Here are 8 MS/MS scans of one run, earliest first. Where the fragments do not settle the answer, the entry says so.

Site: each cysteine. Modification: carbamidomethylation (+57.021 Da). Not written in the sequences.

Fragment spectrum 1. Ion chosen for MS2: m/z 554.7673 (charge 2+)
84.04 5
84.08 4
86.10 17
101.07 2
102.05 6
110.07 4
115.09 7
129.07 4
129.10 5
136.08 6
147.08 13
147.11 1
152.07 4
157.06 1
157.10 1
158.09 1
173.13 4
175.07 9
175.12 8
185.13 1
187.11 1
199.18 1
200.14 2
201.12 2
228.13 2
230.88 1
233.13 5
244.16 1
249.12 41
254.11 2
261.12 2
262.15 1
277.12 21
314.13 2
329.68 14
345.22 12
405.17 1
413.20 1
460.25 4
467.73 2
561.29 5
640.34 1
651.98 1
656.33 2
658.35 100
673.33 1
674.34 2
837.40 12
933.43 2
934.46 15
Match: no reliable match
Measured neutral mass: 1107.520 Da

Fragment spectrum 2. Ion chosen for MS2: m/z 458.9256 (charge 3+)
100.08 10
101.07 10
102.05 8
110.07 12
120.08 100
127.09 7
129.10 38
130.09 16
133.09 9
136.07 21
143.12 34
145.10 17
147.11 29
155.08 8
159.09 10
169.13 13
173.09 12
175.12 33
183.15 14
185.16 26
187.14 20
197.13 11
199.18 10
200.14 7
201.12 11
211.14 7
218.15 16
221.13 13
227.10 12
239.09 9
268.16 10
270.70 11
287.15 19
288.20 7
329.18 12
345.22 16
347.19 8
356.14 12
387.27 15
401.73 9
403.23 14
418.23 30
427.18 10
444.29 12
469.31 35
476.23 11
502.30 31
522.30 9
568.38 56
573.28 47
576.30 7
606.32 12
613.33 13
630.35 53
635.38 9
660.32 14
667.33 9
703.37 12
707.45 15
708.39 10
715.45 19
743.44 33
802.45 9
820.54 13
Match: GGVK[+14.0157]IVFSPEEAK
Estimated confidence: 0.85
Runners-up: something else, 0.15
Source protein: Succinate--CoA ligase [ADP-forming] subunit beta, mitochondrial (Sucla2, Q9Z2I9); Position in protein: 117-129; Species: Mus musculus; Measured neutral mass: 1373.755 Da
Fragment annotation: [(120.08, "F immonium"), (568.38, "b6"), (573.28, "y5"), (129.10, "y1-H2O"), (469.31, "b5"), (147.11, "y1"), (715.45, "b7"), (287.15, "y5^2+"), (130.09, "y1-NH3"), (218.15, "y2"), (660.32, "y6"), (356.14, "int PEE"), (329.18, "y3-H2O"), (476.23, "y4"), (201.12, "y2-NH3"), (427.18, "int PEEA"), (347.19, "y3"), (102.05, "E immonium"), (200.14, "y2-H2O")]

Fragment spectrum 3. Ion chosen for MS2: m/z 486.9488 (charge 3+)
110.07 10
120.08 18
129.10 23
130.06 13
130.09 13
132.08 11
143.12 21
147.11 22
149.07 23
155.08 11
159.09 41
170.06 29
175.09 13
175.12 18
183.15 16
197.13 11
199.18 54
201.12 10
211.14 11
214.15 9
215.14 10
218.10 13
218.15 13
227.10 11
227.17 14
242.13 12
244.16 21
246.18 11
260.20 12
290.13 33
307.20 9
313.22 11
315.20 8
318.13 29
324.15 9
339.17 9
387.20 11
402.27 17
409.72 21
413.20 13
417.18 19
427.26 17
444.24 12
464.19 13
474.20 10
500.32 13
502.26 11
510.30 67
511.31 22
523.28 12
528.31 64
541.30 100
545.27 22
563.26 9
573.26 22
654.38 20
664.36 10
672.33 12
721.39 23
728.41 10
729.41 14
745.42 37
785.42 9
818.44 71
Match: AK[+14.0157]VNTIPGFDGVVK
Estimated confidence: 0.90
Source protein: Propionyl-CoA carboxylase alpha chain, mitochondrial (Pcca, Q91ZA3); Position in protein: 183-196; Species: Mus musculus; Measured neutral mass: 1457.825 Da
Fragment annotation: [(818.44, "y8"), (510.30, "b5-H2O"), (528.31, "b5"), (129.10, "y1-H2O"), (721.39, "y7"), (573.26, "int PGFDGV"), (147.11, "y1"), (409.72, "y8^2+"), (417.18, "int PGFD"), (120.08, "F immonium"), (402.27, "y4"), (427.26, "b4"), (130.09, "y1-NH3"), (246.18, "y2"), (197.13, "b2-NH3"), (313.22, "b3"), (664.36, "y6"), (474.20, "int PGFDG"), (214.15, "b2")]

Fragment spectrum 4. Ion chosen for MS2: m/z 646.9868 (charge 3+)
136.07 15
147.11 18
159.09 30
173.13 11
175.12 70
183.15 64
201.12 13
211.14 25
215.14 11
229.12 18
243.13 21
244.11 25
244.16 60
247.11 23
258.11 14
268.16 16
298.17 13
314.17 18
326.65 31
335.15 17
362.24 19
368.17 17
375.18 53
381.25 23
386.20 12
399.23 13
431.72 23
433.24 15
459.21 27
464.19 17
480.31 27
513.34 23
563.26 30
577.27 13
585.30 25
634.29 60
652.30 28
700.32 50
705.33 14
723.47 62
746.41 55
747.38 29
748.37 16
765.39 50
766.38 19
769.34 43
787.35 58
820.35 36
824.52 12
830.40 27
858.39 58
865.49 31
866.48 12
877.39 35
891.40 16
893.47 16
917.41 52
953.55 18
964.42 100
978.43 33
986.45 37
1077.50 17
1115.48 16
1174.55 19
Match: HK[+14.0157]QEDIPISGWAVECR
Estimated confidence: 0.65
Runners-up: HKQED[+14.0157]IPISGWAVECR, 0.15; HKQE[+14.0157]DIPISGWAVECR, 0.10; something else, 0.10
Too few site-determining ions to place the modification firmly.
Source protein: Propionyl-CoA carboxylase alpha chain, mitochondrial (Pcca, Q91ZA3); Position in protein: 380-395; Species: Mus musculus; Measured neutral mass: 1937.939 Da
Fragment annotation (best match): [(964.42, "y8"), (175.12, "y1"), (634.29, "y5"), (765.39, "b6"), (877.39, "y7"), (326.65, "b5^2+"), (159.09, "W immonium"), (563.26, "y4"), (747.38, "b6-H2O"), (652.30, "b5"), (830.40, "y14^2+"), (431.72, "b7^2+"), (1174.55, "y10"), (335.15, "y2"), (1077.50, "y9"), (464.19, "y3"), (748.37, "b6-NH3"), (298.17, "int PIS")]

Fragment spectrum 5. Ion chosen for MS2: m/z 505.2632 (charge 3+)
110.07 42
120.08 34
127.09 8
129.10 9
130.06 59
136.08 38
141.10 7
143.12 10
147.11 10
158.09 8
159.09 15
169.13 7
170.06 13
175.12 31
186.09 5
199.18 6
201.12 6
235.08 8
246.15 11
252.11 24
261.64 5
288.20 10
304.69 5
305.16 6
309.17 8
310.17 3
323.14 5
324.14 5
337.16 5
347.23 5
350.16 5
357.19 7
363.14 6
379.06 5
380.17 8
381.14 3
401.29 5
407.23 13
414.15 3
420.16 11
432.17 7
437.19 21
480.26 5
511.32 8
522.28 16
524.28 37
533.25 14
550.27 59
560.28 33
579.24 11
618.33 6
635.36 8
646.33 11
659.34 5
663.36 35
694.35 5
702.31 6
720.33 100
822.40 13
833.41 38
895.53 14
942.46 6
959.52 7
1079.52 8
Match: VPLEELCLH[+15.9949]IM[+15.9949]K
Estimated confidence: 0.35
Runners-up: something else, 0.65
Measured neutral mass: 1512.768 Da
Fragment annotation: [(110.07, "H immonium"), (833.41, "y6"), (560.28, "y4"), (407.23, "y3"), (147.11, "y1"), (129.10, "y1-H2O"), (169.13, "a2"), (659.34, "y10^2+")]

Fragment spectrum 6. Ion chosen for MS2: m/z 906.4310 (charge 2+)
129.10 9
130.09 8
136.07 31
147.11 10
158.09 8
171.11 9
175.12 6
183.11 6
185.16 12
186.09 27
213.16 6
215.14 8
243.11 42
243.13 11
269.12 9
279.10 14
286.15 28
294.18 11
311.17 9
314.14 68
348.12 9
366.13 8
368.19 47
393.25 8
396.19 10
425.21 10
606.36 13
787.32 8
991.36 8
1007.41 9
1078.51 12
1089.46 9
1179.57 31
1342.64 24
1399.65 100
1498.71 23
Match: GANAVGYTN[-17.0265]YPDNVVFK
Estimated confidence: 0.70
Runners-up: something else, 0.30
Measured neutral mass: 1810.847 Da
Fragment annotation: [(1399.65, "y12"), (314.14, "b4"), (243.11, "b3"), (136.07, "Y immonium"), (1179.57, "y10"), (286.15, "a4"), (186.09, "int AN"), (1342.64, "y11"), (1498.71, "y13"), (606.36, "y5"), (1078.51, "y9"), (294.18, "y2"), (147.11, "y1"), (396.19, "b5-NH3"), (129.10, "y1-H2O"), (171.11, "int AV"), (393.25, "y3"), (130.09, "y1-NH3"), (158.09, "int AN-CO")]

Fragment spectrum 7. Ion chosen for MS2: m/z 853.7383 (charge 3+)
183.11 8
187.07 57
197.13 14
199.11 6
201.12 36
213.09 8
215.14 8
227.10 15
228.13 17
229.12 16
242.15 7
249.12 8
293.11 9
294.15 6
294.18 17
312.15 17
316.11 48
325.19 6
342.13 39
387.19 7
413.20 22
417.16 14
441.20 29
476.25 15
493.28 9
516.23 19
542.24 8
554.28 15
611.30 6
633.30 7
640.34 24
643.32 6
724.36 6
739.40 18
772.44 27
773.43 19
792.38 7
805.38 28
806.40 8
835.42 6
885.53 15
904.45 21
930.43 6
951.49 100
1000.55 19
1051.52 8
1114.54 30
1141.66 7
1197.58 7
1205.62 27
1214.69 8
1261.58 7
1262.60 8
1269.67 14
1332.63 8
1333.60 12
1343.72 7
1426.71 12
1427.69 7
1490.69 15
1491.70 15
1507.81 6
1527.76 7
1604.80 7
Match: GEEVTPEDVLSAAM[+15.9949]YPDVFAQFK
Estimated confidence: 0.99
Measured neutral mass: 2558.193 Da
Fragment annotation: [(951.49, "y8"), (187.07, "b2"), (316.11, "b3"), (342.13, "int PED"), (441.20, "int PEDV"), (640.34, "y5"), (516.23, "b5"), (294.18, "y2"), (312.15, "int PDV"), (554.28, "int PEDVL"), (1491.70, "y13 13C"), (476.25, "y8^2+"), (1490.69, "y13"), (493.28, "y4"), (1332.63, "y11"), (1261.58, "y10")]

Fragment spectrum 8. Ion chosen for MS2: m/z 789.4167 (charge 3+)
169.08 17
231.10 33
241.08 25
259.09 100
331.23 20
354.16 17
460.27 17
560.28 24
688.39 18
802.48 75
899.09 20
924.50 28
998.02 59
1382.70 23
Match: EEIFGPVLVVLETETLDEAIK with a sodium ion in place of a proton (+21.982 Da); the site is not settled
Estimated confidence: 0.40
Runners-up: something else, 0.60
Measured neutral mass: 2365.228 Da
Fragment annotation: [(259.09, "b2"), (231.10, "a2"), (924.50, "y17^2+"), (241.08, "b2-H2O"), (1382.70, "y12"), (331.23, "y3"), (688.39, "y6"), (460.27, "y4"), (354.16, "b3-H2O")]

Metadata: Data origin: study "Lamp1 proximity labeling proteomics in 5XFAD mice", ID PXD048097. The biological source of the sample is Mus musculus. Digest: trypsin. Which instrument and fragmentation? Q Exactive and HCD.